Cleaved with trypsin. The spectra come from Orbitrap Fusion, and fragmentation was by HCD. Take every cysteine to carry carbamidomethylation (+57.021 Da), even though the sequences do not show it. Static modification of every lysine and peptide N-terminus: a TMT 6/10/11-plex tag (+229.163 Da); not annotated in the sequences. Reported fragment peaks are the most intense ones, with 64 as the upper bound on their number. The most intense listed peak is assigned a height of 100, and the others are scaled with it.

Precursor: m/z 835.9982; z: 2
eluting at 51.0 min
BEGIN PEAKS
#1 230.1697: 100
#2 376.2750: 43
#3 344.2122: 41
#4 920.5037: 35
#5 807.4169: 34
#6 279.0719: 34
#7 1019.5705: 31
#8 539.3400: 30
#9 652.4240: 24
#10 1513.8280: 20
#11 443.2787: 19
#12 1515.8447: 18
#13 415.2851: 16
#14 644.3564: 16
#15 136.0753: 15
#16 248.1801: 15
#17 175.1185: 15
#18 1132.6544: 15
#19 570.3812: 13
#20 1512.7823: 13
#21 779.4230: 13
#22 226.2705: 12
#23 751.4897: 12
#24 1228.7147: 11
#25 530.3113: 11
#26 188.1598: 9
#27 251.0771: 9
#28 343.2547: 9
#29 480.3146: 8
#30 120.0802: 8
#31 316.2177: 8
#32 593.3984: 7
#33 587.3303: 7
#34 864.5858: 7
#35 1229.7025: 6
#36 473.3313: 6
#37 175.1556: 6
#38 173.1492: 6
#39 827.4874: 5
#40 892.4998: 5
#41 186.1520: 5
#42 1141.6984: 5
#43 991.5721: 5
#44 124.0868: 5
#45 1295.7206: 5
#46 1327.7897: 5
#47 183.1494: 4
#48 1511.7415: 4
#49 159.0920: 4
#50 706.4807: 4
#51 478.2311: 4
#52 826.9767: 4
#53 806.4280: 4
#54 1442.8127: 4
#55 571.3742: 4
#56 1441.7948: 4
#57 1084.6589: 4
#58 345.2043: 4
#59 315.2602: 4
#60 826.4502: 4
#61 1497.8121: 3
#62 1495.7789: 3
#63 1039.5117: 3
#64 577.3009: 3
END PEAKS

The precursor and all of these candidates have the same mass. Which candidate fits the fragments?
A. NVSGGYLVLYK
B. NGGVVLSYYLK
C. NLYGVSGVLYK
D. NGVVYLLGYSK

A
b and y ions with a match: 18 for A, 6 for B, 10 for C and 4 for D.

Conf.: 0.99
Fragment annotation: 136.0753 [Imm-Y] | 230.1697 [intact tag] | 316.2177 [a1] | 344.2122 [b1] | 376.2750 [y1] | 415.2851 [a2] | 443.2787 [b2] | 530.3113 [b3] | 539.3400 [y2] | 587.3303 [b4] | 644.3564 [b5] | 652.4240 [y3] | 751.4897 [y4] | 779.4230 [a6] | 807.4169 [b6] | 827.4874 [prec-NH3 2+] | 864.5858 [y5] | 920.5037 [b7] | 991.5721 [a8] | 1019.5705 [b8] | 1084.6589 [y7] | 1132.6544 [b9] | 1228.7147 [y9] | 1295.7206 [b10] | 1327.7897 [y10]